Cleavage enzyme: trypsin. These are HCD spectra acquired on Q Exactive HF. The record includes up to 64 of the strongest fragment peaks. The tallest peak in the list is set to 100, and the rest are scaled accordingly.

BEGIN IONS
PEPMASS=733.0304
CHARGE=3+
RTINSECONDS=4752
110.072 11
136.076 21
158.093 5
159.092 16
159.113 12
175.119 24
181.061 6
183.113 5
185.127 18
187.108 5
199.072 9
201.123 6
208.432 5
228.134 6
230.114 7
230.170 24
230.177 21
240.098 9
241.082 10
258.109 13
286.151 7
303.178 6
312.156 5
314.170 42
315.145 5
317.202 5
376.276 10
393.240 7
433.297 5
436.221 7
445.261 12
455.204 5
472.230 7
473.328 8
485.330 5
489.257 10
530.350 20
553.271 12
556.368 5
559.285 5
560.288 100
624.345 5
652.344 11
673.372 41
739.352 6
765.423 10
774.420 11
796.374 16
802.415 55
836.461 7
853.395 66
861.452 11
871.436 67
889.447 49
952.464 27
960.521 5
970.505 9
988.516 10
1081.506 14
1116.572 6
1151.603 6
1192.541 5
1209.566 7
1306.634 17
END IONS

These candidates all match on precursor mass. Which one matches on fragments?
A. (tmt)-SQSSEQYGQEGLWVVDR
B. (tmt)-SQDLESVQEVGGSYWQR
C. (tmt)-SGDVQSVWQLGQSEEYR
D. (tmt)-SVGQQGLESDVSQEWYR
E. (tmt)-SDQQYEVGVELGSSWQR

The answer is (tmt)-SQDLESVQEVGGSYWQR, option B.

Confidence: near certain
Explained peaks: 136.076 (imm Y) | 158.093 (y_1-17) | 159.092 (imm W) | 159.113 (internal SV-28) | 175.119 (y_1) | 187.108 (internal SV) | 228.134 (internal VQ) | 230.114 (internal QE-28) | 230.170 (whole tag) | 240.098 (internal QE-18) | 258.109 (internal QE) | 286.151 (y_2-17) | 303.178 (y_2) | 315.145 (internal WQ) | 317.202 (b_1) | 445.261 (b_2) | 472.230 (y_3-17) | 489.257 (y_3) | 560.288 (b_3) | 673.372 (b_4) | 739.352 (y_5) | 774.420 (a_5) | 796.374 (y_6) | 802.415 (b_5) | 853.395 (y_7) | 861.452 (a_6) | 871.436 (b_6-18) | 889.447 (b_6) | 952.464 (y_8) | 960.521 (a_7) | 970.505 (b_7-18) | 988.516 (b_7) | 1081.506 (y_9) | 1116.572 (b_8) | 1192.541 (y_10-17) | 1209.566 (y_10)